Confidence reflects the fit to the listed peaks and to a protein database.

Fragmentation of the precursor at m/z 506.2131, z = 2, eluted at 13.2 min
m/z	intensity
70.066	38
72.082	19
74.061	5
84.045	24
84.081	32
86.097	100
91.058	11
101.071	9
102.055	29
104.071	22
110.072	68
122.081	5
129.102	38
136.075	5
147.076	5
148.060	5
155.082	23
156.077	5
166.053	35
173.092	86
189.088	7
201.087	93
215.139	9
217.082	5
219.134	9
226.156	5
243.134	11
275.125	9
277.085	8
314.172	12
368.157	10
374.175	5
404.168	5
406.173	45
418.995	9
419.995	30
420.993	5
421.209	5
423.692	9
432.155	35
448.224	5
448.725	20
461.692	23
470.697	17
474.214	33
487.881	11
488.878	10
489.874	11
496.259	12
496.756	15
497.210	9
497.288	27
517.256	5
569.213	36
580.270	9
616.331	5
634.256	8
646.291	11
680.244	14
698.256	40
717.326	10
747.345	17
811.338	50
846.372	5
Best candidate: AEIEHHEM[+15.9949]
Estimated probability: 99%
Modifications: oxidation on M8
Elemental formula: C41H62N12O16S
Monoisotopic mass: 1010.4127 Da
Precursor mass error: -1.1 ppm
Bonds covered: 7 of 7
Identified fragments: 84.05: immonium E-H2O; 86.10: immonium L/I; 102.06: immonium E; 110.07: immonium H; 166.05: y1; 173.09: a2; 201.09: b2; 215.14: int EI-CO; 243.13: int EI; 275.13: int HH; 277.09: y2-H2O; 314.17: b3; 368.16: y3-CH4SO; 374.18: y6-CH4SO++; 404.17: int EHH; 406.17: y6++; 423.69: b7++; 432.16: y3; 461.69: y7-H2O++; 470.70: y7++; 474.21: parent-CH4SO++; 497.21: parent-H2O++; 569.21: y4; 580.27: b5; 634.26: y5-CH4SO; 680.24: y5-H2O; 698.26: y5; 717.33: b6; 747.35: y6-CH4SO; 811.34: y6; 846.37: b7

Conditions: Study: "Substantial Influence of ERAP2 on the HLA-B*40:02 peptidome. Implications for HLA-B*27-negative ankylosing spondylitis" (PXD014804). The sample analysed here came from Homo sapiens. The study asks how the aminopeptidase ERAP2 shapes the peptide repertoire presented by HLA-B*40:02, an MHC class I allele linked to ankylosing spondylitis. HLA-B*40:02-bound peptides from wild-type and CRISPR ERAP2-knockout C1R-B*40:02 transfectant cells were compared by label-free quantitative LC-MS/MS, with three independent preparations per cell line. Undigested sample; no protease applied. Instrument and fragmentation method: Q Exactive, HCD.